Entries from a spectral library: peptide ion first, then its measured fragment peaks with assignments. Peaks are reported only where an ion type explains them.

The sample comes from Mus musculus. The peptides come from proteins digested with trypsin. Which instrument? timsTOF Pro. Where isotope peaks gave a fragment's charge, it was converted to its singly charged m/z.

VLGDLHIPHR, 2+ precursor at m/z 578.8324
251.150, int 5 <internal-LH>
286.138, int 6 <internal-LGD>
295.148, int 2 <y2-NH3>
312.179, int 5 <y2>
366.176, int 2 <internal-DLH>
385.206, int 9 <b4>
392.203, int 14 <y3-NH3>
399.222, int 4 <internal-LGDL>
409.228, int 88 <y3>
423.197, int 7 <internal-GDLH>
607.355, int 20 <a6>
617.336, int 5 <b6-H2O>
635.349, int 27 <b6>
642.346, int 2 <y5-NH3>
659.369, int 2 <y5>
720.438, int 8 <a7>
748.434, int 21 <b7>
772.457, int 33 <y6>
887.481, int 8 <y7>
927.482, int 7 <y8-NH3>
944.504, int 100 <y8>
1057.589, int 38 <y9>
1156.655, int 62 <parent>
Conf.: firm

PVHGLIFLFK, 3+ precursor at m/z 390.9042
294.156, int 17 <internal-VHG>
294.181, int 72 <y2>
308.172, int 12 <internal-HGL>
334.186, int 25 <b3>
407.263, int 19 <y3>
421.253, int 16 <internal-HGLI>
476.295, int 47 <a5>
504.292, int 100 <b5>
554.334, int 53 <y4>
589.385, int 9 <a6>
599.361, int 3 <b6-H2O>
617.376, int 46 <b6>
667.418, int 26 <y5>
764.448, int 6 <b7>
Conf.: firm

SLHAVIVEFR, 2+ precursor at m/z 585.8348
209.105, int 3 <internal-HA>
251.150, int 3 <internal-LH>
284.195, int 3 <internal-AVI>
305.160, int 2 <y2-NH3>
308.170, int 2 <internal-HAV>
320.170, int 10 <b3-H2O>
322.187, int 14 <y2>
338.180, int 27 <b3>
409.218, int 17 <b4>
421.256, int 4 <internal-LHAV>
451.226, int 3 <y3>
480.291, int 3 <a5>
508.286, int 13 <b5>
533.271, int 2 <y4-NH3>
542.317, int 3 <y9^2>
550.297, int 14 <y4>
621.368, int 5 <b6>
663.380, int 48 <y5>
720.440, int 1 <b7>
762.448, int 69 <y6>
833.485, int 100 <y7>
970.543, int 76 <y8>
1170.658, int 60 <parent>
Conf.: firm